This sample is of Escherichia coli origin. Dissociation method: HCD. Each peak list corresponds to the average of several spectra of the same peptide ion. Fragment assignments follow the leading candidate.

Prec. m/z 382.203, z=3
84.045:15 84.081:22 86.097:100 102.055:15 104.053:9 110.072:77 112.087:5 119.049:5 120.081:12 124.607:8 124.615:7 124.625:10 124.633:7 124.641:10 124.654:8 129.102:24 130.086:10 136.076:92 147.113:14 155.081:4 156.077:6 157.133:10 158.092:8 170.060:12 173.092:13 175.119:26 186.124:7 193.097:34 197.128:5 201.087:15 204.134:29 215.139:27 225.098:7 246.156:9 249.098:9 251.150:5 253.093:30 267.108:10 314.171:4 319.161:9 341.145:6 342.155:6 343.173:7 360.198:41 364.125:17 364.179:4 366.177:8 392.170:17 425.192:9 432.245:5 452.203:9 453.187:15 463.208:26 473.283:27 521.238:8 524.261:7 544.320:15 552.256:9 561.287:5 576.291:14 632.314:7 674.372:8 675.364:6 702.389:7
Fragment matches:
175.119,y1
246.156,y2
360.198,y3
473.283,y4
544.320,y5
702.389,y7
201.087,b2
314.171,b3
158.092,y1-NH3
343.173,y3-NH3
173.092,a2
84.045,Imm-E-H2O
86.097,Imm-L/I
102.055,Imm-E
112.087,Imm-R-NH3
Putative IDs:
1. AELESAALNAR: very strong, 99%
PTMs: none
Explained intensity: 30%
Source protein: Phenylalanine--tRNA ligase alpha subunit (pheS, P08312)
Species: Escherichia coli